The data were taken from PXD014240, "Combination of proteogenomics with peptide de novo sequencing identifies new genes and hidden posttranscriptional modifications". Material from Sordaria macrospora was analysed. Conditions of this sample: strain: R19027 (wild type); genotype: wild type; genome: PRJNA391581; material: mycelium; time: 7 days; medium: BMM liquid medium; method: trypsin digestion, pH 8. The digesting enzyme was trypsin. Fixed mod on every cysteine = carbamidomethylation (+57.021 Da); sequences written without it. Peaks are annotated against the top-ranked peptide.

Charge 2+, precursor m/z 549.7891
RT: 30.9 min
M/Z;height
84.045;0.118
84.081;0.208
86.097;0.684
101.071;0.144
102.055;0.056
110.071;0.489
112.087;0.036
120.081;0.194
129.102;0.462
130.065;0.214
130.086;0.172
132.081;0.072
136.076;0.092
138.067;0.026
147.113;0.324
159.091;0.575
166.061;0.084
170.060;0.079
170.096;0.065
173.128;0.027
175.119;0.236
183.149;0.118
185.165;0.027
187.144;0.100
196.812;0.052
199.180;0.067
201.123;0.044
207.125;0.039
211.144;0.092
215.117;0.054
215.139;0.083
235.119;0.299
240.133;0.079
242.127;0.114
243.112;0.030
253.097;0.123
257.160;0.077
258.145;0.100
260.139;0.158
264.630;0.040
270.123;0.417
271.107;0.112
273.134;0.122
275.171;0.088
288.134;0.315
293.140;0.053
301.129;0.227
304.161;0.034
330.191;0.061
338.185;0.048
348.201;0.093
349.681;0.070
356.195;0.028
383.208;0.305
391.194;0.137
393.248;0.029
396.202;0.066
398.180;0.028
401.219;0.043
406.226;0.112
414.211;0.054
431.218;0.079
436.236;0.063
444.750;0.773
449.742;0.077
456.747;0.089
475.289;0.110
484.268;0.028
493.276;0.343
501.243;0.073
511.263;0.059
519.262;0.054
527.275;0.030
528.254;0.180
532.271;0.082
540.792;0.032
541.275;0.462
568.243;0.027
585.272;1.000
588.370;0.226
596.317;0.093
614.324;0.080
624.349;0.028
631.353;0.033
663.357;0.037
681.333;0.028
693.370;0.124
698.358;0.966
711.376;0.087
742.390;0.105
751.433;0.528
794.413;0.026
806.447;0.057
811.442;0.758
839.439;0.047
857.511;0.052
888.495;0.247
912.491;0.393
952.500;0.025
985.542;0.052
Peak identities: y1 +R = 175.119, y2 +E = 304.161, y3 +S = 391.194, y4 +H = 528.254, y4++ = 264.630, y5 +G = 585.272, y5++ = 293.140, y6 +L = 698.358, y6++ = 349.681, y7 +I = 811.442, y7++ = 406.226, y8 +T = 912.491, y8++ = 456.747, b2 +WT = 288.134, b3 +I = 401.219, y5-NH3 = 568.243, y6-NH3 = 681.333, y7-NH3 = 794.413, b2-H2O = 270.123, b3-H2O = 383.208, a2 = 260.139, precursor-NH3++ = 541.275, internal TI-CO = 187.144, internal TI = 215.139, imm(E-H2O) = 84.045, imm(L/I) = 86.097, imm(E) = 102.055, imm(H) = 110.071, imm(R-NH3) = 112.087, imm(W) = 159.091
Peptide call: WTILGHSER [99%]
Modifications: none; Formula: C49H75N15O14; Explained intensity: 50%; Protein: Triosephosphate isomerase (SMACR_02004, A0A8S8ZJU5); Organism: Sordaria macrospora; Order not shown by the fragments: none